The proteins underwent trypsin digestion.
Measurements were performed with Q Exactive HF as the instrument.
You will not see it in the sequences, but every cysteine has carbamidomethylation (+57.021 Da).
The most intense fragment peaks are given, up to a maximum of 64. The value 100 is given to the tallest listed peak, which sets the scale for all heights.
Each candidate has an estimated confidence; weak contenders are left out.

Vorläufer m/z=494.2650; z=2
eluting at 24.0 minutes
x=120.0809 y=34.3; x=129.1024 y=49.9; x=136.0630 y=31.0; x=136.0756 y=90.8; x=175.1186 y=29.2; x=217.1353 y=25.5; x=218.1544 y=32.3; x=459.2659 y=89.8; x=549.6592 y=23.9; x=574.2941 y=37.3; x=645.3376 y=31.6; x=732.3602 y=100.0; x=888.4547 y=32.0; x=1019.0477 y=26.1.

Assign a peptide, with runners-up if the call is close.
VGVSADGINR, 99%

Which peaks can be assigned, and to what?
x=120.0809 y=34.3 none; x=129.1024 y=49.9 a2+; x=136.0630 y=31.0 none; x=136.0756 y=90.8 none; x=175.1186 y=29.2 y1+; x=217.1353 y=25.5 none; x=218.1544 y=32.3 none; x=459.2659 y=89.8 y4+; x=549.6592 y=23.9 none; x=574.2941 y=37.3 y5+; x=645.3376 y=31.6 y6+; x=732.3602 y=100.0 y7+; x=888.4547 y=32.0 y9+; x=1019.0477 y=26.1 none.

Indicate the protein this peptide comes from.
Ice nucleation protein (PROFUN_00189, A0A2P6P0Y4, Planoprotostelium fungivorum), residues 368 to 377.

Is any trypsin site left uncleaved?
No.

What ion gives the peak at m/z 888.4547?
Ion y9+ is the peak at m/z 888.4547: the last 9 residues (GVSADGINR), charge 1+.

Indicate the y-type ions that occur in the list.
y1, y4, y5, y6, y7 and y9.